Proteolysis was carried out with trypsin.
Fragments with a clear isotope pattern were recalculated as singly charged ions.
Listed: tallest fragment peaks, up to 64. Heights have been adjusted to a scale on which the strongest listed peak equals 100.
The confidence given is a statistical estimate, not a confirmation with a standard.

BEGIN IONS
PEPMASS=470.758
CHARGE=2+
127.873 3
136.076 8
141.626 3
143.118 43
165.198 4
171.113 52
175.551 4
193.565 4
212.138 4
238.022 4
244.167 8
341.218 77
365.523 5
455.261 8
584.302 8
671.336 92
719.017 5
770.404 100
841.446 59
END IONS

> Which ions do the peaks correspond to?
244.167 y2, 341.218 y3, 455.261 y4, 584.302 y5, 671.336 y6, 770.404 y7, 841.446 y8, 171.113 b2, 143.118 a2

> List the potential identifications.
VAVSENPPK, 0.99